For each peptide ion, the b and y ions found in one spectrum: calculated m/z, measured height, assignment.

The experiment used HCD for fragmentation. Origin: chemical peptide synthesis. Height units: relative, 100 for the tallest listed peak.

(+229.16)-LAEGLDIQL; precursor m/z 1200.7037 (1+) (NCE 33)
260.16,2 <y2>
343.25,23 <b1>
414.29,20 <b2>
543.33,28 <b3>
600.36,22 <b4>
713.44,16 <b5>
828.47,100 <b6>
858.46,1 <y8>
941.55,25 <b7>
1069.61,19 <b8>

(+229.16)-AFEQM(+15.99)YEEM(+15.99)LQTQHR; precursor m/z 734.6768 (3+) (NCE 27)
175.12,37 <y1>
301.21,5 <b1>
312.18,47 <y2>
335.17,5 <y5(2+)>
391.72,16 <y6(2+)>
440.24,32 <y3>
448.28,21 <b2>
465.23,21 <y7(2+)>
529.76,21 <y8(2+)>
541.28,95 <y4>
577.32,37 <b3>
594.28,16 <y9(2+)>
669.34,90 <y5>
675.81,16 <y10(2+)>
705.38,95 <b4>
749.33,11 <y11(2+)>
782.43,58 <y6>
852.41,100 <b5>
929.46,32 <y7>
1015.48,37 <b6>
1058.50,42 <y8>
1144.52,16 <b7>
1187.55,21 <y9>
1273.56,11 <b8>
1350.61,11 <y10>

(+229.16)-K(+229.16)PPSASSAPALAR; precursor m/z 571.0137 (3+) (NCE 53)
175.12,100 <y1>
246.16,14 <y2>
264.17,4 <y5(2+)>
294.22,21 <b1(2+)>
342.74,12 <b2(2+)>
359.24,16 <y3>
434.79,25 <b4(2+)>
470.31,20 <b5(2+)>
513.82,35 <b6(2+)>
527.33,33 <y5>
557.34,35 <b7(2+)>
587.43,34 <b1>
592.86,7 <b8(2+)>
598.37,10 <y6>
685.40,9 <y7>
772.43,11 <y8>
843.47,10 <y9>
930.50,15 <y10>
1027.55,12 <y11>
1113.67,1 <b7>
1124.61,12 <y12>
1184.70,1 <b8>

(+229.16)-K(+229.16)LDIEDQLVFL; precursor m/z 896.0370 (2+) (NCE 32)
279.17,8 <y2>
529.34,4 <b5(2+)>
586.85,41 <b6(2+)>
650.88,100 <b7(2+)>
707.42,91 <b8(2+)>
756.96,34 <b9(2+)>
815.54,3 <b3>
830.49,3 <b10(2+)>
1057.67,1 <b5>
1172.69,2 <b6>
1300.75,3 <b7>
1413.84,2 <b8>
1512.90,1 <b9>

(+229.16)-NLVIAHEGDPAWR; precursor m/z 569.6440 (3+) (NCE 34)
175.12,8 <y1>
265.15,1 <y4(2+)>
344.21,4 <b1>
361.20,1 <y2>
432.24,1 <y3>
439.28,16 <b6(2+)>
457.30,21 <b2>
484.22,21 <y8(2+)>
503.80,17 <b7(2+)>
519.74,6 <y9(2+)>
529.29,100 <y4>
532.31,4 <b8(2+)>
556.37,42 <b3>
576.28,1 <y10(2+)>
589.82,40 <b9(2+)>
638.35,1 <b10(2+)>
644.32,2 <y5>
669.45,35 <b4>
673.87,4 <b11(2+)>
701.34,20 <y6>
740.49,50 <b5>
830.38,24 <y7>
967.44,7 <y8>
1038.48,4 <y9>
1151.56,1 <y10>

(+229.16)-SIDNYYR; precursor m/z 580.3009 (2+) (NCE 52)
175.12,69 <y1>
317.20,52 <b1>
338.18,13 <y2>
430.29,21 <b2>
501.25,6 <y3>
545.31,100 <b3>
615.29,20 <y4>
659.36,31 <b4>
730.32,3 <y5>

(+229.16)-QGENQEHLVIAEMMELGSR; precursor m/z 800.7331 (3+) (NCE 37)
175.12,12 <y1>
262.15,2 <y2>
319.17,3 <y3>
358.23,7 <b1>
432.26,11 <y4>
526.75,100 <b7(2+)>
544.29,13 <b3>
561.30,4 <y5>
583.29,31 <b8(2+)>
632.83,17 <b9(2+)>
658.34,13 <b4>
689.37,6 <b10(2+)>
692.34,6 <y6>
724.89,3 <b11(2+)>
743.38,2 <y13(2+)>
786.39,24 <b5>
789.41,4 <b12(2+)>
823.38,13 <y7>
915.44,74 <b6>
952.42,13 <y8>
1023.46,30 <y9>
1052.50,4 <b7>
1136.54,36 <y10>
1235.61,32 <y11>
1348.70,15 <y12>
1485.76,2 <y13>

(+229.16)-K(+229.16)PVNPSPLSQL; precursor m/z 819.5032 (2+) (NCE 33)
260.16,7 <y2>
347.19,13 <y3>
460.28,1 <y4>
497.83,10 <b5(2+)>
541.34,100 <b6(2+)>
557.33,54 <y5>
587.43,67 <b1>
589.87,8 <b7(2+)>
644.36,2 <y6>
646.41,73 <b8(2+)>
684.48,2 <b2>
689.93,52 <b9(2+)>
741.41,14 <y7>
753.96,34 <b10(2+)>
783.55,13 <b3>
855.46,4 <y8>
897.59,39 <b4>
994.64,2 <b5>
1051.58,8 <y10>
1081.68,41 <b6>
1291.81,8 <b8>
1378.85,5 <b9>

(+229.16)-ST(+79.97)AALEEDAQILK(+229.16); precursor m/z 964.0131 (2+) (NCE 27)
317.20,15 <b1>
376.28,85 <y1>
489.36,43 <y2>
498.22,100 <b2>
569.25,32 <b3>
602.44,21 <y3>
640.29,50 <b4>
730.50,11 <y4>
753.37,37 <b5>
801.54,65 <y5>
882.42,25 <b6>
916.57,22 <y6>
1011.46,14 <b7>
1045.61,20 <y7>
1126.49,27 <b8>
1174.65,24 <y8>
1197.52,3 <b9>
1287.74,19 <y9>
1325.58,6 <b10>
1358.77,16 <y10>
1429.81,40 <y11>

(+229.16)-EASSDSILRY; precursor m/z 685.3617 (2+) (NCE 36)
182.08,3 <y1>
338.18,7 <y2>
359.21,29 <b1>
430.25,14 <b2>
451.27,4 <y3>
517.28,13 <b3>
564.35,4 <y4>
594.82,20 <b9(2+)>
651.38,88 <y5>
719.34,100 <b5>
766.41,5 <y6>
806.37,92 <b6>
853.44,7 <y7>
919.46,41 <b7>
940.47,12 <y8>
1011.51,29 <y9>
1032.54,15 <b8>

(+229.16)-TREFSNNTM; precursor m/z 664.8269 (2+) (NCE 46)
150.06,100 <y1>
251.11,48 <y2>
331.22,48 <b1>
382.22,23 <b4(2+)>
425.73,16 <b5(2+)>
482.76,94 <b6(2+)>
487.32,19 <b2>
539.78,45 <b7(2+)>
616.36,19 <b3>
850.46,16 <b5>
964.50,39 <b6>

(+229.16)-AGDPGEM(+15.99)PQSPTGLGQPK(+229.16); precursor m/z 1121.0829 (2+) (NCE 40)
301.21,7 <b1>
358.23,7 <b2>
376.28,10 <y1>
473.26,100 <b3>
473.33,72 <y2>
570.31,1 <b4>
601.39,3 <y3>
627.33,5 <b5>
658.41,13 <y4>
756.37,22 <b6>
771.49,4 <y5>
828.51,7 <y6>
903.41,4 <b7>
929.56,1 <y7>
1026.61,14 <y8>
1113.65,5 <y9>
1128.52,1 <b9>
1215.55,1 <b10>
1338.76,4 <y11>

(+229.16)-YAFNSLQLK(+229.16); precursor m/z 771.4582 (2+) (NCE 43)
376.28,96 <y1>
393.23,100 <b1>
464.27,83 <b2>
489.36,45 <y2>
611.34,37 <b3>
617.42,28 <y3>
725.38,52 <b4>
730.50,12 <y4>
812.41,56 <b5>
817.53,15 <y5>
925.50,26 <b6>
931.58,14 <y6>
1053.56,26 <b7>
1166.64,10 <b8>

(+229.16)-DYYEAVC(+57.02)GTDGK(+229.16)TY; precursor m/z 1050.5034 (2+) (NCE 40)
345.20,100 <b1>
508.26,39 <b2>
640.39,3 <y3>
671.32,21 <b3>
697.41,25 <y4>
800.37,37 <b4>
812.44,4 <y5>
871.40,23 <b5>
913.48,1 <y6>
970.47,10 <b6>
1130.53,6 <y8>
1229.60,1 <y9>
1300.64,2 <y10>
1403.60,2 <b10>